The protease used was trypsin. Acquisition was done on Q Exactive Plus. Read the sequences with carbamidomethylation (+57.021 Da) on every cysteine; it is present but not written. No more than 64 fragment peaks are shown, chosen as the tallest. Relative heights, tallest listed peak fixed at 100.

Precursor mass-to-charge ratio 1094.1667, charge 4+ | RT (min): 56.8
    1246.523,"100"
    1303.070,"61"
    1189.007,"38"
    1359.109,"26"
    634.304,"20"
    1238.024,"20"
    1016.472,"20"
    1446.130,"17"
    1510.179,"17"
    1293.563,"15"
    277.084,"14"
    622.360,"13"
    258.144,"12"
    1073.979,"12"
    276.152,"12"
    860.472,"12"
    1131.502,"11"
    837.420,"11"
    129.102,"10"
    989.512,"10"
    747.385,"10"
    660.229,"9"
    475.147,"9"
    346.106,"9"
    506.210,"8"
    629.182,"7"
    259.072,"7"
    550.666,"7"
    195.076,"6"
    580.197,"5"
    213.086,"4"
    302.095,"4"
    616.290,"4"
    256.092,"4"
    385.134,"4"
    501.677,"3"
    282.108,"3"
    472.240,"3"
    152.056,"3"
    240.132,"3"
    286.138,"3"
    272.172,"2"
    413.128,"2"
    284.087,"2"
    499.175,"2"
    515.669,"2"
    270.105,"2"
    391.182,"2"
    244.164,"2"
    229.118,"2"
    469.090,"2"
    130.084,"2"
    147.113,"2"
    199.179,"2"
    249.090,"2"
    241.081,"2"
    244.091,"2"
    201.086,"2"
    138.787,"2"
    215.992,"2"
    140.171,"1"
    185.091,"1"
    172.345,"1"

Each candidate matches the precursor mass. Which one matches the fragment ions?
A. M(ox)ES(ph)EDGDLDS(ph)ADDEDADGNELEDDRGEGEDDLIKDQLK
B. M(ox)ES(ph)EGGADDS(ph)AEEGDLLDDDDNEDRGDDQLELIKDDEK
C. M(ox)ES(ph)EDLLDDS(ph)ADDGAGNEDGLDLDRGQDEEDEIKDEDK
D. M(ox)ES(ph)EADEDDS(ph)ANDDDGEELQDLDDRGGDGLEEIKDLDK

Pick B, M(ox)ES(ph)EGGADDS(ph)AEEGDLLDDDDNEDRGDDQLELIKDDEK.

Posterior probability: 99%
Peaks accounted for:
129.102,y1-H2O
147.113,y1
201.086,int AE
213.086,b2-CH4SO
229.118,int DL
244.091,int NE
249.090,a2
258.144,y2-H2O
259.072,b2-H2O
276.152,y2
277.084,b2
286.138,int GDL
302.095,int ADD
346.106,b3-H3PO4
391.182,y3
472.240,int IKDD
475.147,b4-H3PO4
506.210,y4
616.290,y5-H2O
634.304,y5
660.229,b7-H3PO4
747.385,y6
837.420,y14++
860.472,y7
989.512,y8
1016.472,y17++
1073.979,y18++
1131.502,y19++
1189.007,y20++
1238.024,y21-NH3++
1246.523,y21++
1303.070,y22++